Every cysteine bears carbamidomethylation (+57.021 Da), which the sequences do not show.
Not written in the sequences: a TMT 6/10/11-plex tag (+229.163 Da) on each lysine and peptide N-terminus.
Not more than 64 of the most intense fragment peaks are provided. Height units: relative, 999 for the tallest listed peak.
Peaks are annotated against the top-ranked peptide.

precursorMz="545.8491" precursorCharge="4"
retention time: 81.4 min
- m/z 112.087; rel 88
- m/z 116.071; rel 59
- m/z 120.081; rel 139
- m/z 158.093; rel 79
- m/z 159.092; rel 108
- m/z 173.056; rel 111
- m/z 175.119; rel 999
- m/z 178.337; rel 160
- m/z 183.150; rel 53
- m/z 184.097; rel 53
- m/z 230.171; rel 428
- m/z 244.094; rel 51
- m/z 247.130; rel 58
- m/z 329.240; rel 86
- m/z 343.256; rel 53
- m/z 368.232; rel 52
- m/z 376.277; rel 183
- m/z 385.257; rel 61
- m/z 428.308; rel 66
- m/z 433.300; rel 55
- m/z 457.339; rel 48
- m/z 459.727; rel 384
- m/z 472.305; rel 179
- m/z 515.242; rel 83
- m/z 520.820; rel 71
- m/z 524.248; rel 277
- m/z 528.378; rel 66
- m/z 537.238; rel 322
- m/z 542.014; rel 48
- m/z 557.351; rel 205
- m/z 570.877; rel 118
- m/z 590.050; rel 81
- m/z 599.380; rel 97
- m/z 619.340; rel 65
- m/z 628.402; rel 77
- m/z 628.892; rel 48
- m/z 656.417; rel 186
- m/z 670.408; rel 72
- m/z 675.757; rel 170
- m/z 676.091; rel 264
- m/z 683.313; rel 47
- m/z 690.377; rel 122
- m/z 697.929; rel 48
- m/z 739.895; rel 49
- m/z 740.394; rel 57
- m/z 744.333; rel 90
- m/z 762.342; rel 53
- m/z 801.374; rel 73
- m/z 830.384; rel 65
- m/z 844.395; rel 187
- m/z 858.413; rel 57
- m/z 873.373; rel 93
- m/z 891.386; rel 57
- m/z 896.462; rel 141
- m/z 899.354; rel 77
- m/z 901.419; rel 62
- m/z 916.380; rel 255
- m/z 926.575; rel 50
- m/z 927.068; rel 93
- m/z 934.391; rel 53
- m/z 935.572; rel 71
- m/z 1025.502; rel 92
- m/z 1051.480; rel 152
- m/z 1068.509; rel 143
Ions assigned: [(175.119, "y1 +R"), (385.257, "y3 +PI"), (570.877, "y7^2+"), (542.014, "y11^3+"), (926.575, "y13^2+ +VE"), (329.240, "b1 +V"), (428.308, "b2 +V"), (557.351, "b3 +E"), (656.417, "b4 +V"), (520.820, "b7^2+ +IRD"), (670.408, "b9^2+ +WL"), (599.380, "b11^3+ +VK"), (158.093, "y1-17"), (368.232, "y3-17"), (697.929, "y9-17^2+"), (112.087, "imm(R-17)"), (159.092, "imm(W)"), (230.171, "intact tag")]
Peptide candidates:
#1 VVEVIRDWLVKPIR (0.99)
PTMs: only the fixed ones | Molecular formula: C97[13C]8H176N24[15N]2O23 | Calculated mass: 2179.3611 Da | Intensity explained: 36% | Bonds covered: 8 of 13 | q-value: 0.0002 | Neutral mass: 2179.367 Da | Residues the ladder does not order: I5-D7, W8-L9, V10-K11, P12-I13

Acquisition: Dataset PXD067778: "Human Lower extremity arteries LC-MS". The sample is from Homo sapiens. Sample conditions: material: lower extremity artery. Protease: trypsin. Mass spectrometer TripleTOF 5600, fragmentation HCD.